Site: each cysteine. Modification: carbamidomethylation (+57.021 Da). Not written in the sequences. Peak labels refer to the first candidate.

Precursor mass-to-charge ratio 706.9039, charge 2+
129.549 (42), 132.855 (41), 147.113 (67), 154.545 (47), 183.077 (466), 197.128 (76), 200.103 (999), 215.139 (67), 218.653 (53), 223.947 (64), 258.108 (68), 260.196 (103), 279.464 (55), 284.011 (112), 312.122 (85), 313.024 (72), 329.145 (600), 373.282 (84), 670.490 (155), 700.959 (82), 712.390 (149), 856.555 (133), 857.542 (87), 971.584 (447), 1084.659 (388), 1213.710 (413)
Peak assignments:
200.103,b2
329.145,b3
183.077,b2-NH3
971.584,y9
1213.710,y11
1084.659,y10
670.490,y6
856.555,y8
260.196,y2
312.122,b3-NH3
373.282,y3
258.108,internal-QE
147.113,y1
Shortlist:
1. AQEIDGQ(+0.98)ALLLLK (0.99)
Modifications: deamidation on Q7
Formula: C63H109N15O21
Calculated monoisotopic mass: 1411.7922 Da
Backbone bonds with an ion: 8 of 12
Stretches of unproven order: A1-Q2, G6-Q7, A8-L10

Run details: The sample was obtained from Homo sapiens. Digestion protease: trypsin. MS/MS fragmentation: HCD.